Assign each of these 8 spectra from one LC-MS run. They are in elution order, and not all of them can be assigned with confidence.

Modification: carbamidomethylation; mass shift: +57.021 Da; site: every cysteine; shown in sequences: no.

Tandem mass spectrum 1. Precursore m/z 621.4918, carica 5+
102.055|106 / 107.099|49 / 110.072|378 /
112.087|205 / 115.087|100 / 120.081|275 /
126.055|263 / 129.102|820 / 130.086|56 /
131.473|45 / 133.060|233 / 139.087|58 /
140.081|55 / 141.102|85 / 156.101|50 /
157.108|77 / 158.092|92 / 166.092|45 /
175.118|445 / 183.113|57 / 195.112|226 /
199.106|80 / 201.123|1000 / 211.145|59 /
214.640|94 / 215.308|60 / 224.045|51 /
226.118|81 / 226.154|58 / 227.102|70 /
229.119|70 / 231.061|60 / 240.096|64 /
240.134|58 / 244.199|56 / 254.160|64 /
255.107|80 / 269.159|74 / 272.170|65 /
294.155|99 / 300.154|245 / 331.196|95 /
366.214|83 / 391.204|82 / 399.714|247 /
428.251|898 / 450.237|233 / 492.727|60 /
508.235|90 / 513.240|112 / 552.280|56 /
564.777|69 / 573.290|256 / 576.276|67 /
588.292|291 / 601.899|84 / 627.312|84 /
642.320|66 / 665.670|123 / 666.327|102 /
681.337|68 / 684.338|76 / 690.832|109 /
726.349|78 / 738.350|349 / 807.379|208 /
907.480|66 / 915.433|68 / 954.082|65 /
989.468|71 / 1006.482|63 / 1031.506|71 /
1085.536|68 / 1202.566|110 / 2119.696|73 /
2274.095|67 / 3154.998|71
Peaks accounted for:
imm E 102.06
imm R-NH3 112.09
imm F 120.08
y1-H2O 157.11
y1-NH3 158.09
y1 175.12
a2 201.12
y3++ 214.64
b2 229.12
y2-H2O 254.16
y2 272.17
y7-NH3++ 391.20
y7++ 399.71
y8++ 450.24
y10++ 588.29
y17+++ 665.67
y6-NH3 684.34
b6 726.35
y14++ 807.38
b16-H3PO4++ 915.43
Best candidate: DLDRPESQS(+79.97)PKRPPEDFETPSGERPR with an M+1 precursor - 0.70 / DLDRPES(+79.97)QSPKRPPEDFETPSGERPR with an M+1 precursor - 0.15
The site of the modification is ambiguous.

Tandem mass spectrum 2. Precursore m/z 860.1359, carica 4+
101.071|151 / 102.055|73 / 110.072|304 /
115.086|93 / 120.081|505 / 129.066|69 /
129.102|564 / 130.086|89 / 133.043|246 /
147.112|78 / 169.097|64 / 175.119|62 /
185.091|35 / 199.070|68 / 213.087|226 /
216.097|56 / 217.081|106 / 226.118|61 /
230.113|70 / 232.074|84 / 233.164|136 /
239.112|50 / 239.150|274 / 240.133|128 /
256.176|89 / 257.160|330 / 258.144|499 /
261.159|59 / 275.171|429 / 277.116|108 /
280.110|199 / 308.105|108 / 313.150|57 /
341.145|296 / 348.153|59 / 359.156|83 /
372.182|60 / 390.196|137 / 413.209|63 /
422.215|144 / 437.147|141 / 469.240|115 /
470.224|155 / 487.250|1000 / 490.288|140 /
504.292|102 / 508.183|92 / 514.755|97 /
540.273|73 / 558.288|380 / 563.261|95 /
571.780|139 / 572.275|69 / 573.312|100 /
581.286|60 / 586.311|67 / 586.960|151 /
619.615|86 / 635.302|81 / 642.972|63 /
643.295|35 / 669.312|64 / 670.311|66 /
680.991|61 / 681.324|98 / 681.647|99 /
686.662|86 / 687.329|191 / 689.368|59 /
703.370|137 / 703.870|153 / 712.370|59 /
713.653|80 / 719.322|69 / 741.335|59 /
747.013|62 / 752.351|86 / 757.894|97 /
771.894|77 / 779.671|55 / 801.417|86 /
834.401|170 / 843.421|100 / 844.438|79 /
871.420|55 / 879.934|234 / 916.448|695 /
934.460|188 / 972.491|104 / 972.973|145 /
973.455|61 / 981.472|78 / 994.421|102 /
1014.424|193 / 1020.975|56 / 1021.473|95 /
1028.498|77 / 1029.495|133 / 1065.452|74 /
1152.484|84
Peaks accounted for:
imm Q 101.07
imm E 102.06
imm H 110.07
imm F 120.08
y1-H2O 129.10
y1-NH3 130.09
imm C(cam) 133.04
y1 147.11
internal-AP 169.10
internal-PD-CO 185.09
internal-TD-H2O 199.07
internal-PD 213.09
internal-QS 216.10
internal-TD 217.08
internal-AC 232.07
a2 233.16
internal-HT 239.11
internal-VR 256.18
y2-H2O 257.16
y2-NH3 258.14
b2 261.16
y2 275.17
internal-FE 277.12
internal-CF-CO 280.11
internal-CF 308.11
internal-PDQ 341.15
internal-FEA 348.15
y3-H2O 372.18
y3 390.20
internal-CFE 437.15
y4-H2O 469.24
y4-NH3 470.22
y4 487.25
internal-VRPH 490.29
b4 504.29
internal-ACFE 508.18
y5-H2O 540.27
y5 558.29
b5-H3PO4 573.31
b14+++ 581.29
b10-H3PO4++ 586.31
b15+++ 619.62
b10++ 635.30
b16+++ 643.30
y6-H2O 669.31
y6-NH3 670.31
b17+++ 681.32
y6 687.33
b12-H3PO4++ 703.37
b12-H3PO4++ isotope 703.87
b18+++ 719.32
b12++ 752.35
b13-H3PO4++ 771.89
b7-H3PO4 801.42
y7 834.40
b14++ 871.42
b15-H3PO4++ 879.93
b8-H3PO4 916.45
b17-H3PO4++ 972.49
y8 994.42
b8 1014.42
b17++ 1021.47
b18-H3PO4++ 1029.50
y9 1065.45
y10 1152.48
Best candidate: FLSRS(+79.97)VEDVRPHHTDANNQSACFEAPDQK with an M+2 precursor - 0.85 / FLS(+79.97)RSVEDVRPHHTDANNQSACFEAPDQK with an M+2 precursor - 0.10
The site of the modification is ambiguous.

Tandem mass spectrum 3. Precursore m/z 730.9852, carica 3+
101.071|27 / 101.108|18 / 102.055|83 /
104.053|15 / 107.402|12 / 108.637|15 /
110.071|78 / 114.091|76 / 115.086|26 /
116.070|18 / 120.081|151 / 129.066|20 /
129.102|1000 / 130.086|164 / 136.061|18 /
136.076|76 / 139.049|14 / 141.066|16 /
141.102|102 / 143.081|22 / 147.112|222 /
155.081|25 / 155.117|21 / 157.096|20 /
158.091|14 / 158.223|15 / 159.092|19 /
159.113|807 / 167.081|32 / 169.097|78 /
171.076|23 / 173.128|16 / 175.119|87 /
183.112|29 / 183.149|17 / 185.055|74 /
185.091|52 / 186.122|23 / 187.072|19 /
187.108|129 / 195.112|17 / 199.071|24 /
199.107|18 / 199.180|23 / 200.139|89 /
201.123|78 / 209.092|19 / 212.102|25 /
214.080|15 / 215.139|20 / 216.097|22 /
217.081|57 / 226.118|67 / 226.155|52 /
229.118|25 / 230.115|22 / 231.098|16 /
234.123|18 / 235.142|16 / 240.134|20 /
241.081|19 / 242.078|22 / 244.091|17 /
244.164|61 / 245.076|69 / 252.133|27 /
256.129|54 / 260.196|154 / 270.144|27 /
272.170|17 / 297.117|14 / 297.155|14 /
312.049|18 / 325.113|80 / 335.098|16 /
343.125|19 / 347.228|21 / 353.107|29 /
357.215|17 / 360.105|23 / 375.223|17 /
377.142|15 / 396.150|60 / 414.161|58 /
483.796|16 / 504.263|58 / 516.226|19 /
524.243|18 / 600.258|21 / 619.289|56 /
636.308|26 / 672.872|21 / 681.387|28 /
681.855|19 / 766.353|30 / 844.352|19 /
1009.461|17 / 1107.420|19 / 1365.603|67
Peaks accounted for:
imm K 101.11
imm E 102.06
imm F 120.08
y1-H2O 129.10
y1-NH3 130.09
y1 147.11
a2 159.11
b2-H2O 169.10
b2 187.11
internal-GTA-H2O 212.10
internal-GTA 230.12
internal-PAT-H2O 252.13
b3-H3PO4 256.13
y2 260.20
internal-PAT 270.14
y3-H2O 357.22
internal-DED 360.11
y3 375.22
internal-NFD 377.14
y4 504.26
b7-H3PO4 600.26
y5 619.29
y6 766.35
b16++ 844.35
y8 1009.46
y12 1365.60
Best candidate: SVS(+79.97)N(+0.98)GTAKPATSENFDEDLK - 0.90

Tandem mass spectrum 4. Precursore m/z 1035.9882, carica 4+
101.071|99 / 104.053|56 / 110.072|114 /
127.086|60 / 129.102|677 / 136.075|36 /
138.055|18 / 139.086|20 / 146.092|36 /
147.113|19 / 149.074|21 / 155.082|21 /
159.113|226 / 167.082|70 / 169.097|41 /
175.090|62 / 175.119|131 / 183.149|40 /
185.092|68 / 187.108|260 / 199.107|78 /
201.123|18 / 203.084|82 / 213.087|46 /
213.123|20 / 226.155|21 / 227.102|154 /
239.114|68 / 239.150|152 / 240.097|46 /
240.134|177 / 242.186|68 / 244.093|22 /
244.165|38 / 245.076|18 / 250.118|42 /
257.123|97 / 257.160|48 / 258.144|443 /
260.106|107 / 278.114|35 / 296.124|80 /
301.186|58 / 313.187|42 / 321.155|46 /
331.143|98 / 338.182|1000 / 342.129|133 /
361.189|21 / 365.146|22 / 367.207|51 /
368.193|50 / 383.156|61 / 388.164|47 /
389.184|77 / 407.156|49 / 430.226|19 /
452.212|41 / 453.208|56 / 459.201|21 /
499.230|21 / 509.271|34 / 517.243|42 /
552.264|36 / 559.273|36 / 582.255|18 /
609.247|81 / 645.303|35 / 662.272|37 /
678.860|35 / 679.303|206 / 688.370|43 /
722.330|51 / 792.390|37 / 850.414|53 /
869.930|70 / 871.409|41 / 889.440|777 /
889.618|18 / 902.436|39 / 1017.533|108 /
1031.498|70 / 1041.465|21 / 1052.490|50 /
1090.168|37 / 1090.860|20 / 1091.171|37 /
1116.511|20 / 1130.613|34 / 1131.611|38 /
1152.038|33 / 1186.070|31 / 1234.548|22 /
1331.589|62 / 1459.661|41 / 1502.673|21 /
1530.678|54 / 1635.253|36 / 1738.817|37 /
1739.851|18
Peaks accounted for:
imm Q 101.07
imm M 104.05
imm Y 136.08
a2 159.11
internal-PS-H2O 167.08
b2-H2O 169.10
internal-AM-CO 175.09
y1 175.12
internal-PS 185.09
b2 187.11
internal-PT 199.11
internal-AM 203.08
internal-KP 226.16
internal-PE 227.10
b3-H2O 240.13
internal-LK 242.19
internal-QD 244.09
internal-ED 245.08
internal-QQ 257.12
internal-QK 257.16
b3 258.14
internal-MQ 260.11
y2-NH3 321.16
internal-AMQ 331.14
y2 338.18
internal-PED 342.13
a4 361.19
internal-MQQ 388.16
b4 389.18
y3 453.21
internal-AMQQ 459.20
b5-H2O 499.23
y8++ 509.27
b5 517.24
internal-PLPED 552.26
y4 582.26
b6 645.30
y5-NH3 662.27
y11++ 678.86
y5 679.30
y6 792.39
y15-H3PO4++ 869.93
y7 889.44
b16++ 902.44
y8 1017.53
b28+++ 1041.47
b19++ 1052.49
y9 1130.61
y9 isotope 1131.61
b21++ 1152.04
y28++ 1635.25
y30-H2O++ 1738.82
Best candidate: SVAMQQKPTAYVRPMDGQDQAPSES(+79.97)PELKPLPEDYR with an M+2 precursor - 0.75 / SVAMQQKPTAYVRPMDGQDQAPS(+79.97)ESPELKPLPEDYR with an M+2 precursor - 0.20
The site of the modification is ambiguous.

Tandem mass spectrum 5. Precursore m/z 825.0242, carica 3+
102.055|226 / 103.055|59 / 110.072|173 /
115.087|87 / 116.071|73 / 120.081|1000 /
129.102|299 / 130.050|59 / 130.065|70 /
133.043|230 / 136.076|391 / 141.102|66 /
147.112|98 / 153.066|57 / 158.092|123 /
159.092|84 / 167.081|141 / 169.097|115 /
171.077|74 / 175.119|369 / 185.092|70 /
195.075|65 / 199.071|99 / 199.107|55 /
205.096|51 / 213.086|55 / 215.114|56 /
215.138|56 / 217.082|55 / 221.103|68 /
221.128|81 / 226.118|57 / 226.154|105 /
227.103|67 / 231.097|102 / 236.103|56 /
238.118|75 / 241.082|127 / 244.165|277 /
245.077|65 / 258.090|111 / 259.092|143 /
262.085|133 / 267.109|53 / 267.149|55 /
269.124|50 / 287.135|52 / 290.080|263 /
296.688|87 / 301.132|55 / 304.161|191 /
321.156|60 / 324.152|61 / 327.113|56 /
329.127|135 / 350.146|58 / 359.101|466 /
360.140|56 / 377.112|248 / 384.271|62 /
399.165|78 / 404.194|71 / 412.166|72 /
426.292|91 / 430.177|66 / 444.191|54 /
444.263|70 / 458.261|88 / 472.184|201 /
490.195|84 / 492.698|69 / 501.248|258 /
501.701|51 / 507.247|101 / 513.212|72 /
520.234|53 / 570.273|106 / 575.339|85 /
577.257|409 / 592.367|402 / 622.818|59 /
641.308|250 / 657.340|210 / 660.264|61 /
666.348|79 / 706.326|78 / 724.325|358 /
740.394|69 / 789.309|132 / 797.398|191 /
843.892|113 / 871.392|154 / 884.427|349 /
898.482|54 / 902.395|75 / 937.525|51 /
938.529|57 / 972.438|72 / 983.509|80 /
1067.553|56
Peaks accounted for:
imm E 102.06
y1-H2O 129.10
a1 133.04
y1 147.11
y2-H2O 226.15
y2 244.17
a2 262.09
b2 290.08
y6-H3PO4++ 321.16
internal-PAC 329.13
b3-H2O 359.10
internal-TEE 360.14
b3 377.11
y3 404.19
internal-PACT 430.18
b4-H2O 472.18
b4 490.20
y4 501.25
y5-H3PO4 570.27
y6-H3PO4 641.31
internal-PACTTE 660.26
y8-H3PO4 797.40
y9-H3PO4 884.43
Best candidate: CESIPACTTEELVSGVAS(+79.97)PCPK with an M+1 precursor - 0.95

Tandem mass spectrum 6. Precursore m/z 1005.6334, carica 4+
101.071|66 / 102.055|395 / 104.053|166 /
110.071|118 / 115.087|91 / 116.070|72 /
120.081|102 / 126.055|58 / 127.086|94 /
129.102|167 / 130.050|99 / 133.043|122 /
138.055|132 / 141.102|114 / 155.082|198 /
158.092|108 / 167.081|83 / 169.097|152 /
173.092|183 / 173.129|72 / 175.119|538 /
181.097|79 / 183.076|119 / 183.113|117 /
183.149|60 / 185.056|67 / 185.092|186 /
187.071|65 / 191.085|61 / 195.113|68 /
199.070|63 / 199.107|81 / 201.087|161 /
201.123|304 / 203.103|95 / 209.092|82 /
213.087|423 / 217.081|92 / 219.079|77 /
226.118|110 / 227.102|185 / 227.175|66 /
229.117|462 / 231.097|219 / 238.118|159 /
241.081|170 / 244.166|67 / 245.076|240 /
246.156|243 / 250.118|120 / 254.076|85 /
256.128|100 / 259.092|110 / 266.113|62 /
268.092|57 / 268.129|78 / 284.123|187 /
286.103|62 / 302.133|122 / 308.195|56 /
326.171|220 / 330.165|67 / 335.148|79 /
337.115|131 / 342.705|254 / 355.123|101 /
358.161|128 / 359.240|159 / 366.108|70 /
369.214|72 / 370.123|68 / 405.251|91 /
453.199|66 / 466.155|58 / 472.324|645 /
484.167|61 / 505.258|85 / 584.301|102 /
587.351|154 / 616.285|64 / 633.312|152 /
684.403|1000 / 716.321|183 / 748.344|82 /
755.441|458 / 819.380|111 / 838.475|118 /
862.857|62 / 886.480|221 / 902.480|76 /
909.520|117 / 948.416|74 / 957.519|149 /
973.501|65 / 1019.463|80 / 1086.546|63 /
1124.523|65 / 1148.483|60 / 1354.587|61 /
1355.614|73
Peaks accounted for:
imm E 102.06
imm M 104.05
imm H 110.07
imm C(cam) 133.04
y1-NH3 158.09
y1 175.12
a2 201.12
b2 229.12
y2 246.16
internal-APD 284.12
internal-TEA 302.13
internal-PDI 326.17
a3 330.17
y6++ 342.71
b3 358.16
y3 359.24
internal-PST(+79.97) 366.11
y7-H2O++ 369.21
y4 472.32
y5 587.35
y6 684.40
y7 755.44
y8 886.48
y9 957.52
Best candidate: IDEPST(+79.97)PYHS(+79.97)M(+15.99)MGDDEDACSDTEATEAMAPDILAR with an M+2 precursor - 0.20 / IDEPS(+79.97)T(+79.97)PYHSM(+15.99)MGDDEDACSDTEATEAMAPDILAR with an M+2 precursor - 0.15 / IDEPS(+79.97)T(+79.97)PYHSMM(+15.99)GDDEDACSDTEATEAMAPDILAR with an M+2 precursor - 0.10 / IDEPS(+79.97)TPYHS(+79.97)M(+15.99)MGDDEDACSDTEATEAMAPDILAR with an M+2 precursor - 0.05 / other - 0.50
The site of the modification is ambiguous.

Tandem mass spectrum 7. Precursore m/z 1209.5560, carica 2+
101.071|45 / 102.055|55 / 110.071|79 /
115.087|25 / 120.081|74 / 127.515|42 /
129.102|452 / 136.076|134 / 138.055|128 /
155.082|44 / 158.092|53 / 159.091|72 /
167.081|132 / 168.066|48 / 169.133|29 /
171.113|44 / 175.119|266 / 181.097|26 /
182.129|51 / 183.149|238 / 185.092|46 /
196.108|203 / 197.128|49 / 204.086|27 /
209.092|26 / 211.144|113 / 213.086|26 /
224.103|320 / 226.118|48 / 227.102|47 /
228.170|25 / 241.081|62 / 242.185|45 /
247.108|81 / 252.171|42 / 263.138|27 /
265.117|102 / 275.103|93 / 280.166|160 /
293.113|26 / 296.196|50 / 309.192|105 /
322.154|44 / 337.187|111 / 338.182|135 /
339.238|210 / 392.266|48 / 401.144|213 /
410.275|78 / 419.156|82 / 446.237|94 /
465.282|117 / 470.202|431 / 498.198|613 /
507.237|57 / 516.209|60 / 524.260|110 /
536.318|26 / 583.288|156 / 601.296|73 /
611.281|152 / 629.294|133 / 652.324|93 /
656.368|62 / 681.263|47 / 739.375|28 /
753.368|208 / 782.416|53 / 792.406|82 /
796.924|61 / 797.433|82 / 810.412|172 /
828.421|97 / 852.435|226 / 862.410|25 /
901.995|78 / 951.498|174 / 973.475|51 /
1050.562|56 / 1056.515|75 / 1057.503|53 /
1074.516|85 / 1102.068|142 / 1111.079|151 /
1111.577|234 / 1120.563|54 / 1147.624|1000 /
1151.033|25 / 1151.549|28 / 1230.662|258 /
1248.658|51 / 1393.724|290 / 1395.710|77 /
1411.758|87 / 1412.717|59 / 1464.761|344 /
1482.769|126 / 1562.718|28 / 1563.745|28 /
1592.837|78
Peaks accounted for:
imm Q 101.07
a1 102.06
imm Y 136.08
y1-NH3 158.09
imm W 159.09
y1 175.12
a2 265.12
b2-H2O 275.10
b2 293.11
internal-PVV 296.20
y2 338.18
internal-PLK 339.24
internal-PLKA 410.28
b4-H3PO4 419.16
y3-NH3 507.24
b5-H3PO4 516.21
y3 524.26
b6-H3PO4 629.29
y4 652.32
y5 753.37
b8-H3PO4 828.42
y6 852.44
y15-H3PO4++ 902.00
y7 951.50
y8 1050.56
y9 1147.62
y10-H3PO4 1230.66
y11-H3PO4 1393.72
y12-H3PO4 1464.76
Best candidate: EYGS(+79.97)PLKAYT(+79.97)PVVVTQWYR with an M+1 precursor - 0.99

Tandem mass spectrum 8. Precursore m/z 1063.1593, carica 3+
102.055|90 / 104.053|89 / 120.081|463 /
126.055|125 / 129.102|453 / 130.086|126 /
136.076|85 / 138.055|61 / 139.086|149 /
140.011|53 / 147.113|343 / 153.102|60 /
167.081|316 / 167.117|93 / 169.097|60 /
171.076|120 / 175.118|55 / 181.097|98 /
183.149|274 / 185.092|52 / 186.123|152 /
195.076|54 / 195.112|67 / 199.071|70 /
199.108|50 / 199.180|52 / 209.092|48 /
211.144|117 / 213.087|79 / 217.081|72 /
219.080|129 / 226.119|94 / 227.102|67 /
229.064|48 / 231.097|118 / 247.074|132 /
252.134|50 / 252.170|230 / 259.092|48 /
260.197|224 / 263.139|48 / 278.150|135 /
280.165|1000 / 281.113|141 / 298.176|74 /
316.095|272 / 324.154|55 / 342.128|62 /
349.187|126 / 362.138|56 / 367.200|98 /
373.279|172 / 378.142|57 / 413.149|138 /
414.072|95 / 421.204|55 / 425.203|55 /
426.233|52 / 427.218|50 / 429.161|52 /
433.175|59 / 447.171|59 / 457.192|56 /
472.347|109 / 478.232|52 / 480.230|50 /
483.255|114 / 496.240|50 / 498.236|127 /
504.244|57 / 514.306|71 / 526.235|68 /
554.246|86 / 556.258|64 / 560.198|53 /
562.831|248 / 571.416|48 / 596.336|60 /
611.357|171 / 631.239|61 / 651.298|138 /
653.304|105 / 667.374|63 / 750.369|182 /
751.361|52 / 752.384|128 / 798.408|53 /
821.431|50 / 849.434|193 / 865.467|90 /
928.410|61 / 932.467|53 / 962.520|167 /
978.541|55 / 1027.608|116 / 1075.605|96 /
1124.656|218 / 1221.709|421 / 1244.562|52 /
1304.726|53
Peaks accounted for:
imm E 102.06
imm M 104.05
y1-H2O 129.10
y1-NH3 130.09
y1 147.11
a2 219.08
b2-H2O 229.06
b2 247.07
y2 260.20
internal-PLS-H2O 280.17
internal-PLS 298.18
b3-H3PO4 316.10
internal-PPE 324.15
internal-TEM 362.14
y3 373.28
internal-S(+79.97)PL 378.14
b4-H3PO4 413.15
b3 414.07
internal-PPPE 421.20
internal-PPET 425.20
internal-PLSE 427.22
internal-TEMA 433.18
internal-SETE 447.17
internal-PETE 457.19
y4 472.35
y9++ 514.31
b5-H3PO4 526.24
internal-PPETE 554.25
internal-PETEV 556.26
y10++ 562.83
y5 571.42
y11++ 611.36
internal-PPPETE 651.30
y9 1027.61
y10 1124.66
y11 1221.71
Best candidate: DMS(+79.97)PLSETEMALGKDVT(+79.97)PPPETEVVLIK with an M+1 precursor - 0.35 / DMS(+79.97)PLS(+79.97)ETEMALGKDVTPPPETEVVLIK with an M+1 precursor - 0.35 / DMS(+79.97)PLSET(+79.97)EMALGKDVTPPPETEVVLIK with an M+1 precursor - 0.15
The site of the modification is ambiguous.

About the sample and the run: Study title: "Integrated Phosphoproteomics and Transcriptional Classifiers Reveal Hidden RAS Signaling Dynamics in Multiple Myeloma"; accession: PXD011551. The material is from Homo sapiens. Recorded for this sample: health: multiple myeloma; strain: MM.1S; extract: phosphopeptide enrichment (Fe3+-IMAC). Enzyme used for proteolysis: trypsin. Recorded with HCD fragmentation (instrument: Q Exactive Plus).